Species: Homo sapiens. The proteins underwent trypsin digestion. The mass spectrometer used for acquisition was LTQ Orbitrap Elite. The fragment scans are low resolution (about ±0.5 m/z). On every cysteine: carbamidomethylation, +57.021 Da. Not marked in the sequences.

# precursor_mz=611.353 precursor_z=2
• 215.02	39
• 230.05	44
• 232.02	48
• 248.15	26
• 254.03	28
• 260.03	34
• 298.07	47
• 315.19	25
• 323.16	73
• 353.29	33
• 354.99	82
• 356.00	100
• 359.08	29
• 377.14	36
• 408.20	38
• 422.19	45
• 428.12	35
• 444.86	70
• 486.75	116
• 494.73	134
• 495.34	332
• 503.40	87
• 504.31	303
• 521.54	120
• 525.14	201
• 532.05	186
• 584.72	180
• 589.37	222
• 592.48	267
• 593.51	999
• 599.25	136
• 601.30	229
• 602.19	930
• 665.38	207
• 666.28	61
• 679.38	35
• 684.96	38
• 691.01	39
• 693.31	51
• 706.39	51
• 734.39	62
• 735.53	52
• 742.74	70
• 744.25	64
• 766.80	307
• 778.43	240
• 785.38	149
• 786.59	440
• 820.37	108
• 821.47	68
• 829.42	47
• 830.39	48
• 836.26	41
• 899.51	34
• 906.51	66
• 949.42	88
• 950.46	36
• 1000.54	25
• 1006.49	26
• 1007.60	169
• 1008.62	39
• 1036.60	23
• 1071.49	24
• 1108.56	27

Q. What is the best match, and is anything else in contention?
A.
1. ITTQLDQVTAK(+4.03) (prob. 99%)

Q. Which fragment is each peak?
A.
- b2, 215.02
- b3-H2O, 298.07
- y3, 323.16
- y4, 422.19
- y9-H2O++, 495.34
- y9++, 504.31
- prec-H2O++, 602.19
- y6, 665.38
- y6 13C, 666.28
- y7, 778.43
- b8, 899.51
- y8, 906.51
- b9, 1000.54
- y9, 1007.60
- y9 13C, 1008.62
- b10, 1071.49
- y10, 1108.56

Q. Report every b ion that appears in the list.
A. b2, b8, b9 and b10.

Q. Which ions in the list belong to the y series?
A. y3, y4, y6, y7, y8, y9 and y10.

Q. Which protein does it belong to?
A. Early endosome antigen 1 (EEA1, Q15075), residues 686 to 696.